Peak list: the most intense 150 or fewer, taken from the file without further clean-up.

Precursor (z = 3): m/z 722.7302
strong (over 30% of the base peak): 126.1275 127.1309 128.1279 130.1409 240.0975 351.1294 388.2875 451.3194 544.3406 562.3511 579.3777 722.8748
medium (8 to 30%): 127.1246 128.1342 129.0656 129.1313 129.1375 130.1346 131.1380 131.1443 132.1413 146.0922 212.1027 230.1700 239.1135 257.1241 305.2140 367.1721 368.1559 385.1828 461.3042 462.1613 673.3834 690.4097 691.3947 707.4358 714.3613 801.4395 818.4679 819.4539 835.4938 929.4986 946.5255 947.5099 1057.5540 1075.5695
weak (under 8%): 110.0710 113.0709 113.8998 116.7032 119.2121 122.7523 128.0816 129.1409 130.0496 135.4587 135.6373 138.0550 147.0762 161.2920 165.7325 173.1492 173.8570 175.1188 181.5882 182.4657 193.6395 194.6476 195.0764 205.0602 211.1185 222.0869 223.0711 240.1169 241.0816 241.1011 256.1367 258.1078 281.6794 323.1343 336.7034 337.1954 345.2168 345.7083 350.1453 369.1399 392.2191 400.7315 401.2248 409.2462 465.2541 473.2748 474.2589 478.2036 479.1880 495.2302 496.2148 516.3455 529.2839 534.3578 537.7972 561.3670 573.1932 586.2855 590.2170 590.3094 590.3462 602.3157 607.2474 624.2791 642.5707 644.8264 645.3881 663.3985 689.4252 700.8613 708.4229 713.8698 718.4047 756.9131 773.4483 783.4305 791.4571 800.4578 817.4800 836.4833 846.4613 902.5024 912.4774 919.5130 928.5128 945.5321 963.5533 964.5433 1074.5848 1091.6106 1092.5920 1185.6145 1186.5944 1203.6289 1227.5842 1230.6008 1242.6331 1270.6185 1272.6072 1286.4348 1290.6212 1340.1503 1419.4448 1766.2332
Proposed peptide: EK(+304.21)EQQQQQQQQK(+304.21)
Match confidence: almost certain, 99%
Next best: n/a
Molecular formula: C78[13C]14H154N24[15N]4O31 | Backbone bonds with an ion: 10 of 11 | Protein: ATP-binding cassette sub-family F member 1 (Abcf1, Q6P542) | Species: Mus musculus | Observed mass: 2165.169 Da
Labelled peaks: 451.3194 is y1 | 579.3777 is y2 | 707.4358 is y3 | 835.4938 is y4 | 963.5533 is y5 | 1091.6106 is y6 | 562.3511 is b2 | 281.6794 is b2++ | 691.3947 is b3 | 819.4539 is b4 | 947.5099 is b5 | 474.2589 is b5++ | 1075.5695 is b6 | 1203.6289 is b7 | 602.3157 is b7++ | 561.3670 is y2-H2O | 689.4252 is y3-H2O | 690.4097 is y3-NH3 | 345.7083 is y3-NH3++ | 817.4800 is y4-H2O | 818.4679 is y4-NH3 | 946.5255 is y5-NH3 | 1074.5848 is y6-NH3 | 537.7972 is y6-NH3++ | 544.3406 is b2-H2O | 673.3834 is b3-H2O | 337.1954 is b3-H2O++ | 801.4395 is b4-H2O | 401.2248 is b4-H2O++ | 929.4986 is b5-H2O | 465.2541 is b5-H2O++ | 1057.5540 is b6-H2O | 529.2839 is b6-H2O++ | 1185.6145 is b7-H2O | 1186.5944 is b7-NH3 | 534.3578 is a2 | 663.3985 is a3 | 791.4571 is a4 | 919.5130 is a5 | 240.0975 is int. EQ-H2O | 257.1241 is int. QQ | 258.1078 is int. EQ | 385.1828 is int. QQQ | 305.2140 is tag ion | 126.1275 is tag reporter | 127.1246 is tag reporter | 127.1309 is tag reporter | 128.1279 is tag reporter | 128.1342 is tag reporter | 129.1313 is tag reporter | 129.1375 is tag reporter | 129.1409 is tag reporter | 130.1346 is tag reporter | 130.1409 is tag reporter | 131.1380 is tag reporter | 131.1443 is tag reporter | 132.1413 is tag reporter | 241.1011 is int. EQ-H2O isotope

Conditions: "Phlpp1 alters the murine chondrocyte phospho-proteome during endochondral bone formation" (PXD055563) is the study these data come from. Species sampled: Mus musculus. Recorded for this sample: material: chondrocytes; extract: total protein (unenriched); fraction: 05. Digestion protease: trypsin. The spectra were recorded on Orbitrap Fusion Lumos.